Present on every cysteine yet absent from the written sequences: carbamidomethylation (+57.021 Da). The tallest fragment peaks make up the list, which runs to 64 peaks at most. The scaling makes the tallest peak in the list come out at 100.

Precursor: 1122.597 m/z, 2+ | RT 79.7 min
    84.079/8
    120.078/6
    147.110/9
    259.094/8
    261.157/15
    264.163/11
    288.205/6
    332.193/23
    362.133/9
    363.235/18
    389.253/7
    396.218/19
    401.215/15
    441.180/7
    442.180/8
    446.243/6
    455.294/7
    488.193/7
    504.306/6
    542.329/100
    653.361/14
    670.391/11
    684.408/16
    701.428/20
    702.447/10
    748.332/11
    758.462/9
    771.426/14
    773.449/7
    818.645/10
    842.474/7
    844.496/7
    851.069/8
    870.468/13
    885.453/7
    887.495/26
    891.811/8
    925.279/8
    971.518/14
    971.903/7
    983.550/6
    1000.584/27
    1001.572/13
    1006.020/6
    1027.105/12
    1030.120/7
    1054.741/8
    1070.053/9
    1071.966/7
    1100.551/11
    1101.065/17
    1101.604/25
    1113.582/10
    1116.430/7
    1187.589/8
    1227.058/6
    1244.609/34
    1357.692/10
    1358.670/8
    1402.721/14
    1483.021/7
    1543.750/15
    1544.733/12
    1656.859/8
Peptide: [Carbamyl]-VVFKALGEIGSEEATQPIANK
Match probability: 0.85
Other candidates: VVFK[Carbamyl]ALGEIGSEEATQPIANK (0.05)
Modifications: carbamylation on the N-terminus | Theoretical neutral mass: 2243.1798 Da | Explained intensity: 55% | Bond coverage: 14 of 20 | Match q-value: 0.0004 | Protein match: HEAT repeat domain-containing protein (HFX_1018, I3R3C6) | Location: 307-327 | Protein's organism: Haloferax mediterranei | Order taken from the database: V1-A5, P17-I18, N20-K21
Assigned peaks under the best match:
84.079 → imm(K-NH3)
120.078 → imm(F)
259.094 → EE internal
261.157 → y2
332.193 → y3
542.329 → y5
653.361 → y6-NH3
670.391 → y6
684.408 → b6-NH3
701.428 → b6
758.462 → b7
771.426 → y7
842.474 → y8
870.468 → b8-NH3
887.495 → b8
971.518 → y9
983.550 → b9-NH3
1000.584 → b9
1100.551 → y10
1113.582 → precursor-H2O++
1187.589 → y11
1244.609 → y12
1357.692 → y13
1402.721 → b13
1543.750 → y15
1656.859 → y16

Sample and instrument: The sample analysed here came from Haloferax mediterranei ATCC 33500. Recorded for this sample: strain: R-4 (ATCC 33500); material: membrane fraction (detergent micelles); genotype: wild type; treatment: anaerobic with 50 mM nitrate (denitrifying); time: 6 days anaerobic incubation; medium: 20% salt water with 0.5% yeast extract; extract: Triton X-100 solubilised membrane proteins; method: reversed-phase peptide LC, positive ESI QTOF, Auto MS/MS. Digestion: trypsin. Fragmented using CID.